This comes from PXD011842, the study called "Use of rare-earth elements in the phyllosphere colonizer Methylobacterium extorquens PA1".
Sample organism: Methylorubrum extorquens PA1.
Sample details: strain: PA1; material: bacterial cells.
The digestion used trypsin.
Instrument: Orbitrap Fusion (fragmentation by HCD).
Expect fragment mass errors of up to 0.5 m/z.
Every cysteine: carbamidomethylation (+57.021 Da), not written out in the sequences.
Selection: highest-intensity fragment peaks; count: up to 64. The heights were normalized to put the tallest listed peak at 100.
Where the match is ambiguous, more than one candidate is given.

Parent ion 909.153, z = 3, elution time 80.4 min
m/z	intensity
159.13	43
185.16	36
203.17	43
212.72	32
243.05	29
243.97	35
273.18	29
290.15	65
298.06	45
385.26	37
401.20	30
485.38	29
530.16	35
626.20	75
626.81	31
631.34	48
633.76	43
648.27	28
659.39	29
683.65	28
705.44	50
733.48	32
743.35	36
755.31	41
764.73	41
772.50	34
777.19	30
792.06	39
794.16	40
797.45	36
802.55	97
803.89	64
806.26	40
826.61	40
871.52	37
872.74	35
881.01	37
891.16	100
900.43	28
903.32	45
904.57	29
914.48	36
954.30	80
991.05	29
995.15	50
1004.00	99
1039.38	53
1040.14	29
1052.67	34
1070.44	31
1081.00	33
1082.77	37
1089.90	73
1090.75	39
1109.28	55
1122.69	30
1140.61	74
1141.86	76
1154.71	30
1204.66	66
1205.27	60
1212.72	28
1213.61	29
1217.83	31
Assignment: FGLETTAVFRPPNNPAAAQLVQEVR (99%)
Calculated monoisotopic mass: 2724.4347 Da
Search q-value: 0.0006
What each peak is: a3 at 290.15 | y12^2 at 648.27 | y13^2 at 705.44 | y6 at 743.35 | y15^2 at 802.55 | y7 at 871.52 | precursor-H2O^3 at 903.32 | y17^2 at 954.30 | y18^2 at 1004.00 | y19^2 at 1039.38 | y20^2 at 1089.90 | b10 at 1122.69 | y21^2 at 1140.61 | y22^2 at 1204.66